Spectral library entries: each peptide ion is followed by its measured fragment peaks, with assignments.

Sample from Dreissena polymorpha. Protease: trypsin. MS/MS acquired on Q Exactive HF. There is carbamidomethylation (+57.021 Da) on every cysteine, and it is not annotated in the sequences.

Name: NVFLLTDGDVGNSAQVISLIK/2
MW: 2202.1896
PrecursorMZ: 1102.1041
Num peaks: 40
175.119 7
186.124 34 a2
201.123 5 internal IS
214.118 49 b2
233.165 10 internal FL-CO
260.197 11 y2
261.160 18 internal FL
327.203 5
333.192 8 a3
360.228 5 internal VFL
361.187 100 b3
373.280 5 y3
429.249 5
446.274 5 a4
460.313 32 y4
474.271 36 b4
475.283 6
570.327 5 b5-NH3
573.398 17 y5
587.357 11 b5
670.363 5
672.468 11 y6
688.403 5 b6
800.523 6 y7
871.570 7 y8
958.602 10 y9
1072.644 7 y10
1086.664 6
1129.659 40 y11
1157.541 5
1228.741 19 y12
1343.752 5 y13
1400.777 30 y14
1515.807 21 y15
1598.844 5 y16-H2O
1616.849 36 y16
1711.903 5
1729.936 16 y17
1730.917 11
1843.031 6 y18
Conf.: 99%

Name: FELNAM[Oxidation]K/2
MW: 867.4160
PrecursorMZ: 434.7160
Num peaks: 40
70.066 12
72.081 23
74.061 3
84.081 31 imm(K-NH3)
86.097 38 imm(L/I)
98.985 15
102.056 7 imm(E)
104.053 4 imm(M)
110.071 8
120.081 100 imm(F)
127.086 6
129.102 16 y1-H2O
130.087 5 y1-NH3
136.076 11
147.113 10 y1
157.084 9
171.149 10
173.129 3
175.119 16
186.091 3
199.144 10
210.951 7
211.143 2
215.140 7
217.136 3
249.124 26 a2
249.159 3
277.118 10 b2
294.148 6 y2
299.173 2 internal LNA
304.933 3
331.197 2
365.186 3 y3
415.235 2
479.230 3 y4
528.312 17 y5-CH4SO
556.316 7
592.313 9 y5
657.355 3 y6-CH4SO
669.396 3
Conf.: 99%